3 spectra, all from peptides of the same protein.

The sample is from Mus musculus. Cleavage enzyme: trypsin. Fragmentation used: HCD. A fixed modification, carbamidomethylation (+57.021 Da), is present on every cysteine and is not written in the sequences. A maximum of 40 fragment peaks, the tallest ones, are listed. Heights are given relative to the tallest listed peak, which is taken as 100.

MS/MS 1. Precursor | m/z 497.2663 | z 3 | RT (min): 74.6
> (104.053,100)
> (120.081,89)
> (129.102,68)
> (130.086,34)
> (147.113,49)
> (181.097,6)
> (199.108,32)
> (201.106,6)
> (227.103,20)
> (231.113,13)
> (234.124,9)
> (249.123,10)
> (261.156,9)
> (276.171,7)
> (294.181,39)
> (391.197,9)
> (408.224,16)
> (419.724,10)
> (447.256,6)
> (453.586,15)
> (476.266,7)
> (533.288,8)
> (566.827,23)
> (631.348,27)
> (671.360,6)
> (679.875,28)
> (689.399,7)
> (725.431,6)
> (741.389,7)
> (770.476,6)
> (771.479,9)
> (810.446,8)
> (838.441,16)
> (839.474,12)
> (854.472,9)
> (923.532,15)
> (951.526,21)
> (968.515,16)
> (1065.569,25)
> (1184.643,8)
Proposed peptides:
  MPESVRTPALNFK: 99%
Annotated peaks:
y1+	147.113
y2+	294.181
y3+	408.224
y4++	261.156
y6+	689.399
y10++	566.827
y11++	631.348
y12++	679.875
y12+++	453.586
y1-H2O+	129.102
y1-NH3+	130.086
y2-H2O+	276.171
y3-NH3+	391.197
y12-NH3++	671.360
a2+	201.106
internal TP-H2O	181.097
internal TP	199.108
internal PE	227.103
imm(M)	104.053
imm(F)	120.081

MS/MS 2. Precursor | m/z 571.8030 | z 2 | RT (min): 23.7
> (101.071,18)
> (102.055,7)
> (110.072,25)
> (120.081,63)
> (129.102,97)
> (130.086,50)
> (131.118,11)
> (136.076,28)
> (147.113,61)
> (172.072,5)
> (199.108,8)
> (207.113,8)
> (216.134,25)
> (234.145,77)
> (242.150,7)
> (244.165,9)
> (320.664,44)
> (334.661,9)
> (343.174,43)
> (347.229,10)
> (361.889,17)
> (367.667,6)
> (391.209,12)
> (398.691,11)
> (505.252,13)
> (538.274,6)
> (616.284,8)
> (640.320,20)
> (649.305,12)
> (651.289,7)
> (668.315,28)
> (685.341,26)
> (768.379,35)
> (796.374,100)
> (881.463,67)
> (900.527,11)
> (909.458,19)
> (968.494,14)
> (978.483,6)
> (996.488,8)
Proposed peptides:
  FSRNYQISK: 99%
Annotated peaks:
y1+	147.113
y2+	234.145
y3+	347.229
b3+	391.209
b4+	505.252
b5+	668.315
b5++	334.661
b6+	796.374
b6++	398.691
b7+	909.458
b8+	996.488
y1-H2O+	129.102
y1-NH3+	130.086
y2-H2O+	216.134
b5-NH3+	651.289
b8-H2O+	978.483
a2+	207.113
a5+	640.320
a6+	768.379
a7+	881.463
a8+	968.494
internal QI	242.150
imm(Q)	101.071
imm(F)	120.081
imm(Y)	136.076

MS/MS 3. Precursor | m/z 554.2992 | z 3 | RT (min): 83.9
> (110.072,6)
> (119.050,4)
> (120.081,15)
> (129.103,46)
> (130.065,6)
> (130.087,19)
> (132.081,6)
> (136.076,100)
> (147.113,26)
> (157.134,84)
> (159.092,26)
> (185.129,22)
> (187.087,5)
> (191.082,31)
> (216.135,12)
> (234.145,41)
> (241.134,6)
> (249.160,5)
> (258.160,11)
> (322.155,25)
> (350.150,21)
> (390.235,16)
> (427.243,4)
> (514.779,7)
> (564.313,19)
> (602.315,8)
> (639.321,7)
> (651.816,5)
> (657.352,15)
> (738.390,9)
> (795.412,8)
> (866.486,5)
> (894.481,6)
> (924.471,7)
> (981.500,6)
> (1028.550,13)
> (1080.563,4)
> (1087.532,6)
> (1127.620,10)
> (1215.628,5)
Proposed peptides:
  ALYWVNGRVPDGVSK: 99%
Annotated peaks:
y1+	147.113
y2+	234.145
y4+	390.235
y6+	602.315
y10+	1028.550
y10++	514.779
y11+	1127.620
y11++	564.313
y12++	657.352
b2+	185.129
y1-H2O+	129.103
y1-NH3+	130.087
y2-H2O+	216.135
a2+	157.134
internal YW-CO	322.155
internal YW	350.150
internal VNGR	427.243
imm(Y)	136.076
imm(W)	159.092

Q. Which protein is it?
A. Apolipoprotein B-100 (Apob, E9Q414).